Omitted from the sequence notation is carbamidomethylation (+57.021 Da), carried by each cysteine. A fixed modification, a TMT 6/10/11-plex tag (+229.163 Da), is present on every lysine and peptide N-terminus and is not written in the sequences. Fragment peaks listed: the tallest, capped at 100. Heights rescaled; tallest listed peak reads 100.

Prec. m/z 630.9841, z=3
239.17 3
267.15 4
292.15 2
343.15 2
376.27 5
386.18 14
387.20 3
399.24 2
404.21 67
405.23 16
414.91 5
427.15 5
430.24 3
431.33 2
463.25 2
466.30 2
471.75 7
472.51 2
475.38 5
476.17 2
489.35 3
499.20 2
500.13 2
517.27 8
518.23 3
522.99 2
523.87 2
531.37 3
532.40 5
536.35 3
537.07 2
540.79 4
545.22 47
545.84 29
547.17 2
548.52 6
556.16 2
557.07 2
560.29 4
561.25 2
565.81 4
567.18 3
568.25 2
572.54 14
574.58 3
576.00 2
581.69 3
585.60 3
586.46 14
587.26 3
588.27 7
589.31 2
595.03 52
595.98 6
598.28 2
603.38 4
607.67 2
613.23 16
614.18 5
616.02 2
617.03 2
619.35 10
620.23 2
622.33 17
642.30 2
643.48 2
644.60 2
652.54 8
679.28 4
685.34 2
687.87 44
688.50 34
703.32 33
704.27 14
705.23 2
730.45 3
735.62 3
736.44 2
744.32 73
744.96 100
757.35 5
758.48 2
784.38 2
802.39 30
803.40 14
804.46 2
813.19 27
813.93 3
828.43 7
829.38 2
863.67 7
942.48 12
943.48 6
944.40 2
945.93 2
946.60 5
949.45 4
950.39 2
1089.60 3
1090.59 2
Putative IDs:
  LSPDDANFVDAIHTF (prob. 99%)
Formula: C83[13C]4H128N19[15N]O27
Monoisotopic mass: 1889.9362 Da
Mass error: -3.0 ppm
Source protein: Hepatic triacylglycerol lipase (Lipc, P07867)
Location: 210-224
Taxon: Rattus norvegicus
Measured neutral mass: 1889.930 Da
Order not fixed by the main ion series: L1-S2, P3-D4, T14-F15
Marked peaks: 267.15 = y2 | 386.18 = y3-H2O | 387.20 = y3-H2O isotope | 404.21 = y3 | 405.23 = y3 isotope | 430.24 = b2 | 471.75 = b7^2+ | 475.38 = y8^2+ | 517.27 = y4 | 518.23 = y4 isotope | 532.40 = y9^2+ | 545.22 = b8^2+ | 588.27 = y5 | 589.31 = y5 isotope | 595.03 = b9^2+ | 642.30 = b4 | 685.34 = y6-H2O | 687.87 = b11^2+ | 703.32 = y6 | 704.27 = y6 isotope | 744.32 = b12^2+ | 757.35 = b5 | 758.48 = b5 isotope | 802.39 = y7 | 803.40 = y7 isotope | 813.19 = b13^2+ | 828.43 = b6 | 829.38 = b6 isotope | 942.48 = b7 | 943.48 = b7 isotope | 949.45 = y8 | 950.39 = y8 isotope | 1089.60 = b8 | 1090.59 = b8 isotope

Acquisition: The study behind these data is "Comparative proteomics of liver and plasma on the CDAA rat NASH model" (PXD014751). The sample comes from Rattus norvegicus. Sample conditions: strain: Han Wistar (RjHan:WI); time: 12 weeks on diet; diet: CDAA and CSAA animals mixed in one TMT plex. Peptides were produced with trypsin as the protease. Mass spectrometer: Orbitrap Fusion Lumos. Fragmentation method: CID. Fragment masses are of low resolution, good to about 0.5 m/z.